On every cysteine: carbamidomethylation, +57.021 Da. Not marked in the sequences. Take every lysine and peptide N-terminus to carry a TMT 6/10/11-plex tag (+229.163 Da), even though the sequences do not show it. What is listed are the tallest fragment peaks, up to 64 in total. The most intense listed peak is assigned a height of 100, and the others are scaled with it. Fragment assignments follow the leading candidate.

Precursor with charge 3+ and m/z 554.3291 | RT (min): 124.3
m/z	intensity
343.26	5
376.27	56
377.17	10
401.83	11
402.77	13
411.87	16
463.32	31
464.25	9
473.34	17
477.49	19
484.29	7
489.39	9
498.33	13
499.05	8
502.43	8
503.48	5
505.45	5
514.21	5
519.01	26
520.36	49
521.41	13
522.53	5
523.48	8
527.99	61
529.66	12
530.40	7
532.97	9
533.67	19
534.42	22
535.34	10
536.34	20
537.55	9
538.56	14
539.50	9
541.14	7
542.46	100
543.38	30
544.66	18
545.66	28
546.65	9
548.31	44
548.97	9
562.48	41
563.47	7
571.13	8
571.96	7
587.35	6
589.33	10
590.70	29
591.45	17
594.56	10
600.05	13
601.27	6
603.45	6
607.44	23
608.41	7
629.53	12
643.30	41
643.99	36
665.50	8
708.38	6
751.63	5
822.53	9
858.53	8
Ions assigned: y1 = 376.27, y2 = 463.32, y3 = 520.36, y4 = 607.44, y5 = 708.38, b1 = 343.26, b5 = 751.63, b6 = 822.53, b7^2 = 477.49, b8^2 = 527.99, b10^2 = 600.05, b11^2 = 643.30, y4-18 = 589.33, b9-18^2 = 562.48, parent-18^3 = 548.31, y1 M+1 = 377.17, y2 M+1 = 464.25, y3 M+1 = 521.41, y4 M+1 = 608.41
Putative peptide: IPLPTAMTSGSK
Probability: 0.99
Alternative assignments: none in contention
Formula: C68[13C]8H131N15[15N]2O21S
Mass error: +1.2 ppm
Share of listed intensity explained: 41%
Cleavages seen: 8 of 11
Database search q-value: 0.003
Source protein: Transmembrane protein 131 (TMEM131, Q92545)
Location: 1505-1516
Protein's organism: Homo sapiens
Precursor neutral mass: 1659.965 Da
Order taken from the database: P2-T5

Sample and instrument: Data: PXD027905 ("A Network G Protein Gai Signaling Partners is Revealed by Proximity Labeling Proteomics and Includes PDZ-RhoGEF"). Material from Homo sapiens was analysed. Protease used: trypsin. MS instrument: Orbitrap Fusion | fragmentation: CID. Fragment masses are of low resolution, good to about 0.5 m/z.